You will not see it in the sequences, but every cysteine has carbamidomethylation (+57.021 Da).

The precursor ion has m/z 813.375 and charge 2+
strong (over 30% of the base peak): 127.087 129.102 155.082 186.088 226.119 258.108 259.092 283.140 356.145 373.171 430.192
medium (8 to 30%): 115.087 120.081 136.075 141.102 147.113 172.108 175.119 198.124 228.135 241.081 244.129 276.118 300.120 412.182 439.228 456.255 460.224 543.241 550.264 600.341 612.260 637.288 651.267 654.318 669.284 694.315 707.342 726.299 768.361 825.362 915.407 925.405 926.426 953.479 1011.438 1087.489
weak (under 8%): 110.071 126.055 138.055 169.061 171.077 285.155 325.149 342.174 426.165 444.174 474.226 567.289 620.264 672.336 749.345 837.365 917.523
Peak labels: 276.118 = y2 +QE | 373.171 = y3 +P | 430.192 = y4 +G | 915.407 = y9 | 186.088 = b2 +AN | 285.155 = b3 +V | 342.174 = b4 +G | 439.228 = b5 +P | 567.289 = b6 +Q | 654.318 = b7 +S | 258.108 = y2-H2O | 259.092 = y2-NH3 | 356.145 = y3-NH3 | 412.182 = y4-H2O | 169.061 = b2-NH3 | 325.149 = b4-NH3 | 550.264 = b6-NH3 | 637.288 = b7-NH3 | 694.315 = b8-NH3 | 127.087 = internal GP-CO | 155.082 = internal GP | 198.124 = internal PQ-CO | 226.119 = internal PQ | 244.129 = internal SVG | 283.140 = internal GPQ | 300.120 = internal PSD | 543.241 = internal PSDSVG
Sequences that fit: {"ANVGPQSGPSDSVGPQE": "99%"}
PTMs: none
Chemical formula: C66H104N20O28
Explained intensity: 61%
Cleavages seen: 10 of 16
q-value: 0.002

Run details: The sample was sourced from Apis mellifera. The proteins underwent trypsin digestion. For these measurements the instrument was Q Exactive.